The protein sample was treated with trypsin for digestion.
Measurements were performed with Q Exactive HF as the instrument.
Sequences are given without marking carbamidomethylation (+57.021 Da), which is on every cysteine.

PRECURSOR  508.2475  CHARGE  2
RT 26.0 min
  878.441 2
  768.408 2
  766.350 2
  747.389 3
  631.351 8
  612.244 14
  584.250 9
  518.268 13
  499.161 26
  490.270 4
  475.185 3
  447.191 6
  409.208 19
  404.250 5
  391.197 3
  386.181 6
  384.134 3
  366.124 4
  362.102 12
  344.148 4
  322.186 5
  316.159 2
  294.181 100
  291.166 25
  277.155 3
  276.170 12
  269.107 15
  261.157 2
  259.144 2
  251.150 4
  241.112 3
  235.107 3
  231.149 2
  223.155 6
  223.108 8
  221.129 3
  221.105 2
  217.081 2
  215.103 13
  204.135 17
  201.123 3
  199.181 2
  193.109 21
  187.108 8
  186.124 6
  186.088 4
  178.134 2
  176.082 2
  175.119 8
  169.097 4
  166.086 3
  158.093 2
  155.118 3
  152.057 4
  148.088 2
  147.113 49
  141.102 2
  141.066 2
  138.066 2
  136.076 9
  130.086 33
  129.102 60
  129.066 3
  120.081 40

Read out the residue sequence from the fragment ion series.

Precursor neutral mass is 1014.480 Da (m/z 508.2475, charge state 2+).

In the y series, reading runs from the C-terminus and begins at water plus a proton (19.018):
y1 147.113: +128.095 = K
y2 204.135: +57.022 = G
y3 291.166: +87.031 = S
y4 404.250: +113.084 = L/I
y(n) 747.389: +343.139 = a gap of unknown composition
How far from the last y ion to MH+? 268.10 = a gap that may be H + M (this step gives no order)

b series, N-terminal end first, starting from the mass of a proton (1.007):
b2 269.107: +268.100 = a gap that may be H + M (this step gives no order)
b3 384.134: +115.027 = D
b4 499.161: +115.027 = D
b5 612.244: +113.083 = L/I

These steps get as far as [268.100]DDLLSGK, leaving the gaps open. Read L as L or I.

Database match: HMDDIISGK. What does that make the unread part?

268.100: HM, 268.099 by calculation
Peptide mass: 1014.480 Da (calculated).

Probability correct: 99%
Peak identities: 129.102 y1-H2O | 130.086 y1-NH3 | 147.113 y1 | 186.124 y2-H2O | 187.108 y2-NH3 | 204.135 y2 | 241.112 a2 | 269.107 b2 | 291.166 y3 | 344.148 internal-DDI | 362.102 internal-MDD | 366.124 b3-H2O | 384.134 b3 | 404.250 y4 | 475.185 internal-MDDI | 499.161 b4 | 584.250 a5 | 612.244 b5 | 747.389 y7
Likely interfering peptide: TFHIGGAASR, 2+, precursor 508.77. Ions: 175.119 y1 | 386.181 b3 | 518.268 y6 | 631.351 y7 | 768.408 y8